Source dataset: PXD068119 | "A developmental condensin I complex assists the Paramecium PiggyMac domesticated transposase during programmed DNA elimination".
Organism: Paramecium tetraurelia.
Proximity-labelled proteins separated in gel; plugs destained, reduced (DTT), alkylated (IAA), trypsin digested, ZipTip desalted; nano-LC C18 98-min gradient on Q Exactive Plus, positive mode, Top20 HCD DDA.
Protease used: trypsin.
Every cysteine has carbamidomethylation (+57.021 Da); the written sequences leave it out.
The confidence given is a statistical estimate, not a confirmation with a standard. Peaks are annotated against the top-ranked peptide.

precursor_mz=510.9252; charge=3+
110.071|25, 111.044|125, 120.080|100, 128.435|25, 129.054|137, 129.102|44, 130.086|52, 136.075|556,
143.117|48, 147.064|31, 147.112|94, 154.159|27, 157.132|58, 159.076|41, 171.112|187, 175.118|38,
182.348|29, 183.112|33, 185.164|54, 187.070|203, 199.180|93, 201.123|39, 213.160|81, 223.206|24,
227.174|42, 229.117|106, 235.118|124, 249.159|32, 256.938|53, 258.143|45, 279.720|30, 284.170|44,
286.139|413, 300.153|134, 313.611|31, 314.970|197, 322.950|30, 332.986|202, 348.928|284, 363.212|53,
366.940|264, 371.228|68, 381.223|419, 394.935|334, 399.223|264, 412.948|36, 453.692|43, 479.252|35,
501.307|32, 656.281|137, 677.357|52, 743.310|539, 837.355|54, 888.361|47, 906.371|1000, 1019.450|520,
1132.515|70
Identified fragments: 110.071 imm H | 129.102 y1-H2O | 130.086 y1-NH3 | 136.075 imm Y | 143.117 a2 | 147.112 y1 | 159.076 internal GE-CO | 171.112 b2 | 185.164 internal VL-CO | 187.070 internal GE | 199.180 internal LL-CO | 201.123 internal EV-CO | 213.160 internal VL | 227.174 internal LL | 229.117 internal EV | 235.118 internal PH | 284.170 y2 | 286.139 internal GEV | 300.153 b3 | 363.212 y3-H2O | 371.228 a4 | 381.223 y3 | 399.223 b4 | 453.692 y7++ | 656.281 y5 | 743.310 y6 | 888.361 y7-H2O | 906.371 y7 | 1019.450 y8
Candidate: IGEVLLYSCDPHK
Chance of being right: 0.99
Modified residues: only the fixed ones
Calculated mass: 1529.7548 Da
Error: -0.7 ppm
Matched intensity: 69%
Bonds covered: 10 of 12
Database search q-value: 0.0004